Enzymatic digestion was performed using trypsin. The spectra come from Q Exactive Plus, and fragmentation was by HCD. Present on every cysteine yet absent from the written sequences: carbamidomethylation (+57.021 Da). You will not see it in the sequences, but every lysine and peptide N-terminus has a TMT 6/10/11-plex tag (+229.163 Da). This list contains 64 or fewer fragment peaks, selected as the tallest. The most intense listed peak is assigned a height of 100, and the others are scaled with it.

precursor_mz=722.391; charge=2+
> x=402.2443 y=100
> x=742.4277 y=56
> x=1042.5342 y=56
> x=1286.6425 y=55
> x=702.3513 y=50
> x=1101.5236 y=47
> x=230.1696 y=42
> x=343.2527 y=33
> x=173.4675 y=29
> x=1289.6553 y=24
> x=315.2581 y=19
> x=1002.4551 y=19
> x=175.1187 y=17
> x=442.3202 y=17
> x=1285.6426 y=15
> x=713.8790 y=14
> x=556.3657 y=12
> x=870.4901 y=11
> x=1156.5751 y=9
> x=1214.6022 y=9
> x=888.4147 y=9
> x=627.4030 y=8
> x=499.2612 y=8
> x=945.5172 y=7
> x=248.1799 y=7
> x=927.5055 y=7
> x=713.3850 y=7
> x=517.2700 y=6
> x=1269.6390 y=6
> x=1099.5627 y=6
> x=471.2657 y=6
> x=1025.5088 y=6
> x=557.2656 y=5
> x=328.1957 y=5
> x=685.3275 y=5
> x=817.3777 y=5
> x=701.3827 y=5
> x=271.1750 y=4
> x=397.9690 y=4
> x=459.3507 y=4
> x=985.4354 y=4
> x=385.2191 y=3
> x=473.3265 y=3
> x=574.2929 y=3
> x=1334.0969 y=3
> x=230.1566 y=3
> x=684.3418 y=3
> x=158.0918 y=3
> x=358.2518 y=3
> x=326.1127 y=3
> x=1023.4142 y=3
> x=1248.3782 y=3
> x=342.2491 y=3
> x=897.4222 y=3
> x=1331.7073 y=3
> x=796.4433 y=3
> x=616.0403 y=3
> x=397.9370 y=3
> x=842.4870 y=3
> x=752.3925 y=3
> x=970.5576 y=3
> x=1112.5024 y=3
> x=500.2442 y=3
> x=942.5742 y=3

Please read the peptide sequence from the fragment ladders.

Neutral precursor mass: 1442.767 Da, from m/z 722.391 at charge 2+.

y ions, from the C-terminus, starting at water plus a proton (19.018):
y1 175.1187: +156.1009 = R
y(n) 402.2443: +227.1256 = a gap that could be A + R, or L/I + N, or Q + V
y(n) 517.2700: +115.0257 = perhaps D
y(n) 574.2929: +57.0229 = G
y(n) 702.3513: +128.0584 = Q
y(n) 817.3777: +115.0264 = D
y(n) 888.4147: +71.0370 = A
y(n) 1002.4551: +114.0404 = N
y(n) 1101.5236: +99.0685 = V
Remaining mass between the last y ion and MH+: 342.25 = L/I with the terminal +229.16

b ladder as read from the N-terminus, with a proton (1.007) as the base:
b1 343.2527: +342.2454 = L/I with the terminal +229.16
b2 442.3202: +99.0675 = V
b3 556.3657: +114.0455 = N
b4 627.4030: +71.0373 = A
b5 742.4277: +115.0247 = D
b6 870.4901: +128.0624 = Q
b7 927.5055: +57.0154 = G
b8 1042.5342: +115.0287 = perhaps D
b9 1099.5627: +57.0285 = G
b10 1156.5751: +57.0124 = G
Whole peptide (MH+, less water) minus the last b ion: 269.19 = a gap that could be L/I + R

Joining the ladders at b 1156.5751 and y 175.1187: 113.09 = L/I

Reading, N- to C-terminus: LVNADQG[gap 115.0287]GGLR (unresolved stretches are given as masses). L = Leu or Ile.

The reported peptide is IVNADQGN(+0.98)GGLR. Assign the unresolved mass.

115.0287: N(+0.98), 115.027 by calculation
Peptide mass: 1442.768 Da (calculated).

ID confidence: confident, 99%
Identified fragments: y1-NH3+ = 158.0918 | y1+ = 175.1187 | cleaved tag = 230.1696 | y2-NH3+ = 271.1750 | a1+ = 315.2581 | y3-NH3+ = 328.1957 | b1+ = 343.2527 | y4-NH3+ = 385.2191 | y4+ = 402.2443 | b2+ = 442.3202 | y5-NH3+ = 500.2442 | y5+ = 517.2700 | b3+ = 556.3657 | y6-NH3+ = 557.2656 | y6+ = 574.2929 | b4+ = 627.4030 | y7-NH3+ = 685.3275 | y7+ = 702.3513 | prec-H2O++ = 713.3850 | prec-NH3++ = 713.8790 | b5+ = 742.4277 | y8+ = 817.3777 | a6+ = 842.4870 | b6+ = 870.4901 | y9+ = 888.4147 | b7+ = 927.5055 | y10-NH3+ = 985.4354 | y10+ = 1002.4551 | b8-NH3+ = 1025.5088 | b8+ = 1042.5342 | b9+ = 1099.5627 | y11+ = 1101.5236 | b10+ = 1156.5751